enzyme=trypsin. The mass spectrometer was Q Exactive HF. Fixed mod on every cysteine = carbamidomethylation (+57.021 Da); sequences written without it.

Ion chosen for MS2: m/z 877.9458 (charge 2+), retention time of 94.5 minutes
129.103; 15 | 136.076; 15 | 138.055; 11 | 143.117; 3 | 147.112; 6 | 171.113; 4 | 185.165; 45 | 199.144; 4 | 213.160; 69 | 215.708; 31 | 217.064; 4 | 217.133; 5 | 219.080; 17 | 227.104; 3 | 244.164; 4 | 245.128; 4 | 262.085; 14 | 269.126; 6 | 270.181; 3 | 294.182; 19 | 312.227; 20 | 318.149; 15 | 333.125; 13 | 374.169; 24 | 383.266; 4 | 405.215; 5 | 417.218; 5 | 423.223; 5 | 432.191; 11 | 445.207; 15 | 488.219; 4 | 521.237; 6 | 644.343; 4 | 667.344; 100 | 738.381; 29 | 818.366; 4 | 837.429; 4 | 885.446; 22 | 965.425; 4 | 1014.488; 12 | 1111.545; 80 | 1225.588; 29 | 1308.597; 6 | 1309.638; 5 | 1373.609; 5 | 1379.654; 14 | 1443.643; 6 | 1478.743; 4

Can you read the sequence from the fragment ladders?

Precursor at m/z 877.9458 and 2+, hence neutral mass 1753.877 Da.

y-ion ladder, read starting at the C-terminus, from H2O plus a proton (19.018):
y1 147.112: +128.094 = K
y2 294.182: +147.070 = F
y3 423.223: +129.041 = E
y5 667.344: +244.121 = possibly F + P, or L/I + M
y6 738.381: +71.037 = A
y7 885.446: +147.065 = F
y8 1014.488: +129.042 = E
y9 1111.545: +97.057 = P
y10 1225.588: +114.043 = N
Subtracting the last y ion from MH+: 529.30 = a gap, not read here

For the b series, read from the N-terminus and start from a proton (1.007):
b2 213.160: +212.153 = possibly L/I + V
b3 312.227: +99.067 = V
b4 383.266: +71.039 = A
b6 644.343: +261.077 = possibly C(+57.02) + T, or M(+15.99) + N

From b 383.266, y 1225.588 and the neutral mass: 147.04 = M(+15.99)

These steps get as far as [212.153]VAM(ox)NPEFA[244.121]EFK, leaving the gaps open.

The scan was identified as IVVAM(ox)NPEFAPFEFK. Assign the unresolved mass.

- IV: calculated 212.152, observed 212.153
- PF: calculated 244.121, observed 244.121
Its calculated mass is 1753.875 Da, and the precursor gives 1753.877.

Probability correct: 0.99
Identified fragments:
129.103,y1-H2O
143.117,int VA-CO
147.112,y1
171.113,int VA
185.165,a2
199.144,int VV
213.160,b2
217.133,int PF-CO
219.080,int AM(ox)
227.104,int PE
245.128,int PF
262.085,int M(ox)N
270.181,int VVA
294.182,y2
312.227,b3
318.149,int VAM(ox)
333.125,int AM(ox)N
374.169,int PEF
383.266,b4
405.215,y3-H2O
417.218,int VVAM(ox)
423.223,y3
432.191,int VAM(ox)N
445.207,int PEFA
521.237,int PFEF
644.343,b6
667.344,y5
738.381,y6
885.446,y7
1014.488,y8
1111.545,y9
1225.588,y10
1379.654,y12-CH4SO